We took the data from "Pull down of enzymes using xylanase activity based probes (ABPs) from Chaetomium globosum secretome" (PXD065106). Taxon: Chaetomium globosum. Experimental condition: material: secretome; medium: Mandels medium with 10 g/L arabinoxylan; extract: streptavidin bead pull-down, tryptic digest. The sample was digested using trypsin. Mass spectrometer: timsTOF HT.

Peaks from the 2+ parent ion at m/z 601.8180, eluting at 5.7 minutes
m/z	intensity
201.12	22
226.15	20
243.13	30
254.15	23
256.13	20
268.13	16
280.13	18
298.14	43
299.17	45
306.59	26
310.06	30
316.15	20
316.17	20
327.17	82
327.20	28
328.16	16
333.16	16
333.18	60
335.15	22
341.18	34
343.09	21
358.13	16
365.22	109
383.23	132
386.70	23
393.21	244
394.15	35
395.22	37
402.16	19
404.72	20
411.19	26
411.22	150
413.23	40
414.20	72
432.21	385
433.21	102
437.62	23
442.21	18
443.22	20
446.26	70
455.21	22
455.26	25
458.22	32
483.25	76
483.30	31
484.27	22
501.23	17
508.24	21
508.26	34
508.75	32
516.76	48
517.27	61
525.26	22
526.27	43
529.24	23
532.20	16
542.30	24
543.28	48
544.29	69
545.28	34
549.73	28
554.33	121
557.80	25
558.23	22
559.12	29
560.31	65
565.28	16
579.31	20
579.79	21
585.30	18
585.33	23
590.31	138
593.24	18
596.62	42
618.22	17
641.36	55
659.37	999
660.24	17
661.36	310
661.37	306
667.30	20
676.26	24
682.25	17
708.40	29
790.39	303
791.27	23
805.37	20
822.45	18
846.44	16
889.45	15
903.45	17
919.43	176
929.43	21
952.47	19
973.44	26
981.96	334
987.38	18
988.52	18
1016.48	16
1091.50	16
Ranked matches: {"AVLEEAGSGIEK": 0.98}
Monoisotopic mass: 1201.6190 Da; Mass error: +2.0 ppm; Bonds covered: 6 of 11; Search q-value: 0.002; From protein: Protein HMF1 (CHGG_00774, Q2HG80); Protein positions: 60-71
Identified fragments:
ion	m/z
y8-H2O++	386.70
b4	413.23
y4	446.26
y10-NH3++	508.26
y10++	516.76
y6	590.31
y7	661.36
y8	790.39
y9	919.43